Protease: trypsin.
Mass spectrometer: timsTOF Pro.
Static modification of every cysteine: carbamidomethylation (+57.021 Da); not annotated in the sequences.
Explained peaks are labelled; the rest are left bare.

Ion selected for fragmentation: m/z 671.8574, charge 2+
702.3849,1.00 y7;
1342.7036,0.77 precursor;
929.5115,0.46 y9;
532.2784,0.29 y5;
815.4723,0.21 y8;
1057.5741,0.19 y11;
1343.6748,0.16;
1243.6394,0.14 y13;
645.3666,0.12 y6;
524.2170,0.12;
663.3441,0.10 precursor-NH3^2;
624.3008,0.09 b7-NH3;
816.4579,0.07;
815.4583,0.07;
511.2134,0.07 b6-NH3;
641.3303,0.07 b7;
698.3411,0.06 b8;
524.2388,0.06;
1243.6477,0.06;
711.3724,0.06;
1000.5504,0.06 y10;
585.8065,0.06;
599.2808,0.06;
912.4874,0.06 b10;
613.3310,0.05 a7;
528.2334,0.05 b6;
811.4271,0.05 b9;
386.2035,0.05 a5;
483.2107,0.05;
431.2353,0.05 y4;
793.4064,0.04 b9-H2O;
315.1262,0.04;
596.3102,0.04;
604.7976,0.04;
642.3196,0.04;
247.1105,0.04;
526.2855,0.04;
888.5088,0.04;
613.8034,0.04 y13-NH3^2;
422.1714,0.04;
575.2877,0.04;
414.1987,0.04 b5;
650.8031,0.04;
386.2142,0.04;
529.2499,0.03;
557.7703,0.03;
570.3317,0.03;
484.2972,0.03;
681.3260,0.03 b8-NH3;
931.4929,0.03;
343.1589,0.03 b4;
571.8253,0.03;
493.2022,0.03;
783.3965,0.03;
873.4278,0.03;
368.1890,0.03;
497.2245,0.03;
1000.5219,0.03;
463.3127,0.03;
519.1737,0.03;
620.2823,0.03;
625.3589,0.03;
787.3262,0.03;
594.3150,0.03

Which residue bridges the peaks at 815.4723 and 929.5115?
The spacing comes out at 114.0392. That corresponds to asparagine (N), residue mass 114.0429.

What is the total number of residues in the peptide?
14 residues.

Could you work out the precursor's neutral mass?
A neutral mass of 1341.700 Da follows from (m/z − 1.00728) × 2.

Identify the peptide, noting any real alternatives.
{"VGEGANLGLTQAGR": "confident"}